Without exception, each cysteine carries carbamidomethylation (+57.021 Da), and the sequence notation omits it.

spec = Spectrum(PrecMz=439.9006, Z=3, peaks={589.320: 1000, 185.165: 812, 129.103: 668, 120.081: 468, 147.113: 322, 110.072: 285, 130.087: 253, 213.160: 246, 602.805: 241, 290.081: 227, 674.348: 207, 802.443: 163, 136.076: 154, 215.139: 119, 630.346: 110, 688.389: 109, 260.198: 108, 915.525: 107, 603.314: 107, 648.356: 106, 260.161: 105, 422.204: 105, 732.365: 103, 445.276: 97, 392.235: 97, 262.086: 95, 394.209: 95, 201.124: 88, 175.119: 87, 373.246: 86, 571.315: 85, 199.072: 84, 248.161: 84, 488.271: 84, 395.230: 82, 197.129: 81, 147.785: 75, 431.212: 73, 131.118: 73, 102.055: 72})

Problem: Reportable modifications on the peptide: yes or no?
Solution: Modifications to report: none.

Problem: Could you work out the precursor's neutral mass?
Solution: (m/z − 1.00728) × 3 = 1316.680 Da.

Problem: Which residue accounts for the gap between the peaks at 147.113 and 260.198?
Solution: Delta = 113.085; match: leucine or isoleucine (L/I) (residue mass 113.084).

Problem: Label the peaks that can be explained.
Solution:
147.113: y1
260.198: y2
445.276: y4
674.348: y6
802.443: y7
915.525: y8
602.805: y10++
129.103: y1-H2O
130.087: y1-NH3
102.055: imm E
603.314: y10++ M+1

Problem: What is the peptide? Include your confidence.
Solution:
* ICEIKNDGQIK [confident, 99%]

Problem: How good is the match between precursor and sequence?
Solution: Error in ppm: +3.1 (calculated m/z 439.8992).

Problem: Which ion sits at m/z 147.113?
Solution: The peak at m/z 147.113 is the ion y1, which here means the last residue (K), charge 1+.